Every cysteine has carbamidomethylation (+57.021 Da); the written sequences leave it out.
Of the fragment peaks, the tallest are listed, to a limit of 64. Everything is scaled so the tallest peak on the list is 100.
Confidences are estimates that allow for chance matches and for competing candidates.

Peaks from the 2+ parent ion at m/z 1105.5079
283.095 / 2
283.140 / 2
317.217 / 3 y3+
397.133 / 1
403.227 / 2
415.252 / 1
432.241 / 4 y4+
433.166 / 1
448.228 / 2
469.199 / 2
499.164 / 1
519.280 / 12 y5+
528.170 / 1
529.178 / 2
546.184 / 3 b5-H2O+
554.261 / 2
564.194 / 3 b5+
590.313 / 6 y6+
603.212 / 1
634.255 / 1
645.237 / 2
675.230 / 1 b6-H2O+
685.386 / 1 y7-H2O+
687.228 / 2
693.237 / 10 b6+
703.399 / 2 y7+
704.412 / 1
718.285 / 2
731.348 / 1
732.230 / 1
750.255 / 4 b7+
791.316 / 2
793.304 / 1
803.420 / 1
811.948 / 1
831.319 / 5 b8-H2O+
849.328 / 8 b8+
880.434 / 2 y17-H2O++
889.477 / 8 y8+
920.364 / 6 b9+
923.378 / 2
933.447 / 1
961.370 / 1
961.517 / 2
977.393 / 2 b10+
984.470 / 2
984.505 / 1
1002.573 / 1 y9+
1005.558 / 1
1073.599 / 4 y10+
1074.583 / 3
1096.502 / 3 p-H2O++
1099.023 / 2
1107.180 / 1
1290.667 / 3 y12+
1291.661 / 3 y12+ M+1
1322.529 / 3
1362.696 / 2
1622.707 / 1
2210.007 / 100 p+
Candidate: EDTSMEGVAGCALWLASDLGK
Reliability: 99%
Other contenders: nothing close
Molecular formula: C93H148N24O34S2
Calculated mass: 2209.0031 Da
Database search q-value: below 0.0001
Protein: Enoyl-[acyl-carrier-protein] reductase [NADH] (fabI, A0A0H3CEH0)
Residues: 227-247
Protein's organism: Caulobacter vibrioides
Neutral mass: 2209.001 Da

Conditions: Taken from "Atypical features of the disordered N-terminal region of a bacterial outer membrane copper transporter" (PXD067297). The material is from Caulobacter vibrioides NA1000. Proteins were proteolysed with trypsin. The instrument was timsTOF Pro.